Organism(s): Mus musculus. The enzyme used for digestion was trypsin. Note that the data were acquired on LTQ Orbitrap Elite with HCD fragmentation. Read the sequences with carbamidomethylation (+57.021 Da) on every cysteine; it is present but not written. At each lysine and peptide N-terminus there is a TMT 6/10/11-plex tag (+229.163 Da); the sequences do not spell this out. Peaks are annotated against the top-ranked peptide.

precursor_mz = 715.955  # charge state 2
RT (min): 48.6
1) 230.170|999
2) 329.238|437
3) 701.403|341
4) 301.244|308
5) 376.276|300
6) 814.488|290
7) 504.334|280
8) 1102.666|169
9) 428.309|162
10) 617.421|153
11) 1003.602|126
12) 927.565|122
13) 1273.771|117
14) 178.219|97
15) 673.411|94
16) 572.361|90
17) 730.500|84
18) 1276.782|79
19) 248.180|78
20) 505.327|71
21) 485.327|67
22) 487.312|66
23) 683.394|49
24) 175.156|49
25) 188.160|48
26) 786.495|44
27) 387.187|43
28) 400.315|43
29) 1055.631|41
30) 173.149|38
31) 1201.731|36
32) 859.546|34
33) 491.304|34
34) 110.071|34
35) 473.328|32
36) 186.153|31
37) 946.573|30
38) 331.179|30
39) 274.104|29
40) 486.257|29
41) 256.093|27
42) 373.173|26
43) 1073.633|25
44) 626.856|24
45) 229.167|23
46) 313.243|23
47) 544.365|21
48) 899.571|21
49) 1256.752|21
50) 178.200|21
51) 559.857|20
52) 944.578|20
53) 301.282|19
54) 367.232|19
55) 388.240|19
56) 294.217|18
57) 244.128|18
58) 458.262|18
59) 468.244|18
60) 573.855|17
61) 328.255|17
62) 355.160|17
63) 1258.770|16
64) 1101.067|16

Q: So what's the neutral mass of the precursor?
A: 1429.895 Da, which is the difference m/z − 1.00728 multiplied by 2.

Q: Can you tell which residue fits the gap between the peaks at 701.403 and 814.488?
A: Delta = 113.085; match: leucine or isoleucine (L/I) (residue mass 113.084).

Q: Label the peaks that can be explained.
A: 376.276 -> y1 +K; 504.334 -> y2 +Q; 617.421 -> y3 +I; 730.500 -> y4 +L; 859.546 -> y5 +E; 946.573 -> y6 +S; 1003.602 -> y7 +G; 1102.666 -> y8 +V; 329.238 -> b1 +V; 428.309 -> b2 +V; 485.327 -> b3 +G; 572.361 -> b4 +S; 701.403 -> b5 +E; 814.488 -> b6 +L; 927.565 -> b7 +I; 1055.631 -> b8 +Q; 487.312 -> y2-NH3; 683.394 -> b5-H2O; 301.244 -> a1; 400.315 -> a2; 544.365 -> a4; 673.411 -> a5; 786.495 -> a6; 899.571 -> a7; 244.128 -> internal VGS; 256.093 -> internal GSE-H2O; 274.104 -> internal GSE; 373.173 -> internal VGSE; 387.187 -> internal GSEL; 230.170 -> tag ion

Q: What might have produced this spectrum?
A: VVGSELIQK
Match probability: 99%

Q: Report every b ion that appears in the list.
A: b1, b2, b3, b4, b5, b6, b7 and b8.